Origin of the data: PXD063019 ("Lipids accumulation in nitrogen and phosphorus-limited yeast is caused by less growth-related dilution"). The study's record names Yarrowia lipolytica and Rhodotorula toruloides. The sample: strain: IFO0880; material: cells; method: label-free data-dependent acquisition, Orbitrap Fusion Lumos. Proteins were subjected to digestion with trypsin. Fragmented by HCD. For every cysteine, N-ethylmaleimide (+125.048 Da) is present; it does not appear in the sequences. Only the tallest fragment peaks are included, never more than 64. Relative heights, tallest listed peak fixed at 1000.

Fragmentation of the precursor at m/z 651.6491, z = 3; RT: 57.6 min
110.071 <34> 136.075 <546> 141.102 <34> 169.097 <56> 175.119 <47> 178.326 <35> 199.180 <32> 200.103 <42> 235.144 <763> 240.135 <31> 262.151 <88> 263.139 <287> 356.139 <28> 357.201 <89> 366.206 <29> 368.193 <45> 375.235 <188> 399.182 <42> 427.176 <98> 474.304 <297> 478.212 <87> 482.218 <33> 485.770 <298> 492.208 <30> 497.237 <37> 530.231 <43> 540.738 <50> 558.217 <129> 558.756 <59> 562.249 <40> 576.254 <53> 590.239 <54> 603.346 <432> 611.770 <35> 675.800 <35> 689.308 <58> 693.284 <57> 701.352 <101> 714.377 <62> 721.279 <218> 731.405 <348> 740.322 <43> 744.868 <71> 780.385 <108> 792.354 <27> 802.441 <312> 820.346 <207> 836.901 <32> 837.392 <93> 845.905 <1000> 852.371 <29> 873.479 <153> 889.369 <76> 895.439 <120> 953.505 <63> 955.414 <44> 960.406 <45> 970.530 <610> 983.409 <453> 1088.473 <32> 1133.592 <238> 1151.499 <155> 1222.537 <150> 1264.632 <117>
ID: YVMASHMYPAAQEVLSR, 99%
Modifications: none
Calculated monoisotopic mass: 1951.9284 Da
Cleavages seen: 16 of 16
Precursor neutral mass: 1951.925 Da
Peak annotations:
- H immonium, 110.07
- Y immonium, 136.08
- int. PA-CO, 141.10
- int. PA, 169.10
- y1, 175.12
- int. AQ, 200.10
- a2, 235.14
- int. PAA, 240.14
- y2, 262.15
- b2, 263.14
- int. SHM, 356.14
- y6-H2O++, 357.20
- y6++, 366.21
- int. PAAQ, 368.19
- y3, 375.24
- int. MASH, 427.18
- y4, 474.30
- y9++, 485.77
- b8++, 492.21
- int. PAAQE, 497.24
- b9++, 540.74
- b10++, 576.25
- y5, 603.35
- b11++, 611.77
- b12++, 675.80
- b6, 689.31
- y12++, 701.35
- y6-NH3, 714.38
- y6, 731.41
- b13++, 740.32
- y13++, 744.87
- y14++, 780.39
- a7, 792.35
- y7, 802.44
- b7, 820.35
- y15-H2O++, 836.90
- b15-H2O++, 837.39
- y15++, 845.91
- y8, 873.48
- y16++, 895.44
- y9-NH3, 953.51
- a8, 955.41
- y9, 970.53
- b8, 983.41
- y10, 1133.59
- b10, 1151.50
- b11, 1222.54
- y11, 1264.63